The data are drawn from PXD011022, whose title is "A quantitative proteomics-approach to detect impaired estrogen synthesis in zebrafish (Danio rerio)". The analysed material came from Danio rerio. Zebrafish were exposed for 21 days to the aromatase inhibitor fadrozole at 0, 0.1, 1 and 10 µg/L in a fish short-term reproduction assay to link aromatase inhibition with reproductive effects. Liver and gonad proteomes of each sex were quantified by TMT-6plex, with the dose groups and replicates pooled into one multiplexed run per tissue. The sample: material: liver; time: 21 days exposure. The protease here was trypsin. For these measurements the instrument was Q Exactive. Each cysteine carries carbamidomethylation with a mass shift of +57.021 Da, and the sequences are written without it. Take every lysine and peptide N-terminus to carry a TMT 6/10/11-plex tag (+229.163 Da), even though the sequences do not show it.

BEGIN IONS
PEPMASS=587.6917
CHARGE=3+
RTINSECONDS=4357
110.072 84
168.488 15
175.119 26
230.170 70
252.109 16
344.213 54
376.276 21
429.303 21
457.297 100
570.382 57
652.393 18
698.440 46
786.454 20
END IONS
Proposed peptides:
1. NLIQLNLAHNILR (confidence 99%)
Bond coverage: 6 of 12
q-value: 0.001
Source protein: Proline/arginine-rich end leucine-rich repeat protein (prelp, F1QY29)
Residues: 224-236
Peak labels:
175.119: y1 +R
652.393: y5
344.213: b1 +N
457.297: b2 +L
570.382: b3 +I
698.440: b4 +Q
429.303: a2
252.109: HN internal
110.072: immonium H
230.170: intact tag